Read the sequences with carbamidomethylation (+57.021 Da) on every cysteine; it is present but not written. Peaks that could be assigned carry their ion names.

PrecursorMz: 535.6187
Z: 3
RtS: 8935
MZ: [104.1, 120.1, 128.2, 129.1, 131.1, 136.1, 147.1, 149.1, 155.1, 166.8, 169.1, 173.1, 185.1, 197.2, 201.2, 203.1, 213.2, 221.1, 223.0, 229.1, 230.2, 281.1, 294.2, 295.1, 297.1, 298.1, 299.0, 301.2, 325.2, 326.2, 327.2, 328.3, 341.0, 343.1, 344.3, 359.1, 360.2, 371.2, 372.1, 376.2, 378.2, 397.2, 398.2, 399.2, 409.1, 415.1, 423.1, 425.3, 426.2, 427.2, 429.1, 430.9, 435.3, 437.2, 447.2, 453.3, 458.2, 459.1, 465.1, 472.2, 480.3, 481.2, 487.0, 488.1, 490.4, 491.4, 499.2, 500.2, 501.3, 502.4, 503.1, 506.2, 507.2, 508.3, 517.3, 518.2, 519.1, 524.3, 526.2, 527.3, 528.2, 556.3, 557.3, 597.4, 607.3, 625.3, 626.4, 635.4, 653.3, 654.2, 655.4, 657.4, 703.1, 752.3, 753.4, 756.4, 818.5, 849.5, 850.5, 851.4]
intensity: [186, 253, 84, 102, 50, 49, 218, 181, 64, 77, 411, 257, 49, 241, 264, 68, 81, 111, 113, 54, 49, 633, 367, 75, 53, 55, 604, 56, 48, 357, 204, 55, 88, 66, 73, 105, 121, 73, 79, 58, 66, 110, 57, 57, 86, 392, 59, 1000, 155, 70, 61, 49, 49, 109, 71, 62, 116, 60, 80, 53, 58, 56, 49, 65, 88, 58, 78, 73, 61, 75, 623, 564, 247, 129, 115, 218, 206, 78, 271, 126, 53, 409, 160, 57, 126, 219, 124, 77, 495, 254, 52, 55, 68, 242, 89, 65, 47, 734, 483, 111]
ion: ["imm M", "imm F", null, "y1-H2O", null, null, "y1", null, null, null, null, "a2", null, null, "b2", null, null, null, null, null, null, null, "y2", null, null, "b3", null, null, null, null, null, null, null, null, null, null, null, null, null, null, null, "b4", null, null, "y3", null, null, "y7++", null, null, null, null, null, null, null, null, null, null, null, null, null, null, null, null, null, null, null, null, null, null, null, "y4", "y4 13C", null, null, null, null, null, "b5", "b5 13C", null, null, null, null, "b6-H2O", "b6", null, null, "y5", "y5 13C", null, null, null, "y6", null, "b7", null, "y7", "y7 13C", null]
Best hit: VTPVEVMPVFPDFK
ID confidence: very strong, 99%
Modified residues: none
Theoretical neutral mass: 1603.8320 Da
Neutral mass: 1603.834 Da

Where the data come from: Organism(s): Mus musculus. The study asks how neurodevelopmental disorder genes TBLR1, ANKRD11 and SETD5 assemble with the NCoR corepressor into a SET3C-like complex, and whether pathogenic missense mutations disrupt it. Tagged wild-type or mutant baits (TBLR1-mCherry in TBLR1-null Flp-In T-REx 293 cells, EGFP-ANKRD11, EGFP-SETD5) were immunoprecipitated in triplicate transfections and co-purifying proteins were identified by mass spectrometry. Digestion of the proteins employed trypsin. MS/MS fragmentation: HCD. Fragment tolerance: 0.5 m/z.